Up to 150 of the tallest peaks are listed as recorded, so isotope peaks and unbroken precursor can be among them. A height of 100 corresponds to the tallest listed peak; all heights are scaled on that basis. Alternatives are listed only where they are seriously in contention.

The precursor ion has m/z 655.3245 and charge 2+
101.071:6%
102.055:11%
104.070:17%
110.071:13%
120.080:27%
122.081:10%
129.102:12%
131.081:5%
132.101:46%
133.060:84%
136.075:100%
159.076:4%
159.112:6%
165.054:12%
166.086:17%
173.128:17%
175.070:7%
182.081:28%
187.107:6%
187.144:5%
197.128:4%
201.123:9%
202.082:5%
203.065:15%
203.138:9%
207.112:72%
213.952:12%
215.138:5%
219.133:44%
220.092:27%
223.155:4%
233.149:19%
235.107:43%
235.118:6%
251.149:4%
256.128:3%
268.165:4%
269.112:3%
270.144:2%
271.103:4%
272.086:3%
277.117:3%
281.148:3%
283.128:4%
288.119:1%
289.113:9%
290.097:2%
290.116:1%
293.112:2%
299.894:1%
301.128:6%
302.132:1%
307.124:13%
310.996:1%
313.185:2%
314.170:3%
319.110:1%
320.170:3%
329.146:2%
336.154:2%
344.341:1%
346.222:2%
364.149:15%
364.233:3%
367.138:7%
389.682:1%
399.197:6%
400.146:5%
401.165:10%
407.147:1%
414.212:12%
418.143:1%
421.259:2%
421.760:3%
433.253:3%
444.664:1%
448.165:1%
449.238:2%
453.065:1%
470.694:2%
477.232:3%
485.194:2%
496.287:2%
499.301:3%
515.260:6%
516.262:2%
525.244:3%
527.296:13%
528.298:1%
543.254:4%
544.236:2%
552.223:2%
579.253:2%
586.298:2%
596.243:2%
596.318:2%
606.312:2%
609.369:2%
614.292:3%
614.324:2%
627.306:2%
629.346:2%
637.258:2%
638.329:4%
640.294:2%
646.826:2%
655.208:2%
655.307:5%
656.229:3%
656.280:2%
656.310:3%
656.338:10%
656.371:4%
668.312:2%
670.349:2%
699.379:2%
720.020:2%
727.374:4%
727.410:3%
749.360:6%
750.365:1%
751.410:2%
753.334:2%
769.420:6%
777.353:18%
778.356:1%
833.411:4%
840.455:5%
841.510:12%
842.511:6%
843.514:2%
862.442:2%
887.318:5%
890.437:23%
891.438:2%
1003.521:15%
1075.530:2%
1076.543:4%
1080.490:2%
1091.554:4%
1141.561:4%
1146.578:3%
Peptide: YAELYHIISSN 99%
Modified residues: none; Molecular formula: C60H88N14O19; Calculated mass: 1308.6350 Da; Precursor mass error: -0.4 ppm; From protein: Proteasome activator complex subunit 2 (PSME2, Q9UL46); Position in protein: 213-223; Neutral mass: 1308.634 Da
Fragment annotation: 133.060 = y1, 220.092 = y2, 307.124 = y3, 670.349 = y6, 833.411 = y7, 1075.530 = y9, 1146.578 = y10, 235.107 = b2, 364.149 = b3, 477.232 = b4, 640.294 = b5, 777.353 = b6, 890.437 = b7, 1003.521 = b8, 202.082 = y2-H2O, 203.065 = y2-NH3, 289.113 = y3-H2O, 290.097 = y3-NH3, 207.112 = a2, 336.154 = a3, 449.238 = a4, 749.360 = a6, 862.442 = a7, 173.128 = int(IS-CO), 175.070 = int(SS), 201.123 = int(IS), 223.155 = int(HI-CO), 251.149 = int(HI), 301.128 = int(YH), 314.170 = int(AEL), 364.233 = int(HII), 414.212 = int(LYH), 527.296 = int(LYHI), 543.254 = int(ELYH), 102.055 = immonium E, 110.071 = immonium H, 136.075 = immonium Y, 290.116 = y3-H2O isotope, 302.132 = int(YH) isotope, 528.298 = int(LYHI) isotope, 750.365 = a6 isotope, 778.356 = b6 isotope, 891.438 = b7 isotope

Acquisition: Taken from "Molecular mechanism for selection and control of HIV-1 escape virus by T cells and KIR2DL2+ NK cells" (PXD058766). Species in the dataset: Homo sapiens and Human immunodeficiency virus 1. The sample: strain: CD4.221-C*12:02; material: B lymphoblastoid cells; treatment: HIV-1 NL4-3 infection; genotype: virus wild type; time: 3 days post infection; extract: HLA class I peptides (W6/32 immunoprecipitation); fraction: odd fraction pool. Note that the peptides were measured with no protease digestion. Instrument for these spectra: Q Exactive HF.